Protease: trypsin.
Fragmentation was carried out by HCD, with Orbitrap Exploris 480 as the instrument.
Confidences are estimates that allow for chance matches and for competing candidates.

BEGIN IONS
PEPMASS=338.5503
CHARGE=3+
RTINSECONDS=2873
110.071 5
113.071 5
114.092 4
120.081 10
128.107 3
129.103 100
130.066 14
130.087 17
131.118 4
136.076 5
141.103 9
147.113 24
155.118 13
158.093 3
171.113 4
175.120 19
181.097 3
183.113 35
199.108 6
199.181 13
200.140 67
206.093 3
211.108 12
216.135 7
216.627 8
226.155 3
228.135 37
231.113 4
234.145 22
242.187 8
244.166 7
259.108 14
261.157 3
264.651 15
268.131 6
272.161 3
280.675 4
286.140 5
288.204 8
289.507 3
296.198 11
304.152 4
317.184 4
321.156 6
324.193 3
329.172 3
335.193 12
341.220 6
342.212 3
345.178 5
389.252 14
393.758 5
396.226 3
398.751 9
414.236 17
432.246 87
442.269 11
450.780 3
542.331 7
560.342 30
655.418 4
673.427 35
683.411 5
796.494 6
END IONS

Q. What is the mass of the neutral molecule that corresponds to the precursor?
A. 1012.629 Da = 3 × (m/z − 1.00728).

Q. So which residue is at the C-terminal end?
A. Lysine, symbol K.

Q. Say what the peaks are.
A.
129.10 → y1-H2O
432.25 → y4
200.14 → a2
228.14 → b2
673.43 → y6
560.34 → y5
147.11 → y1
234.15 → y2
414.24 → y4-H2O
130.09 → y1-NH3
211.11 → b2-NH3
335.19 → y3
442.27 → y8-NH3²⁺
242.19 → int(LK)
216.63 → y4²⁺
542.33 → y5-H2O
216.14 → y2-H2O
199.11 → int(PT)
268.13 → int(PTS-H2O)
341.22 → b3
393.76 → y7²⁺
286.14 → int(PTS)
171.11 → int(PT-CO)
317.18 → y3-H2O
655.42 → y6-H2O
280.68 → y5²⁺
450.78 → y8²⁺
181.10 → int(PT-H2O)
272.16 → y5-NH3²⁺
226.16 → int(KP)
324.19 → b3-NH3

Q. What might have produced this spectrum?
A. LNILKPTSK
Chance of being right: 0.99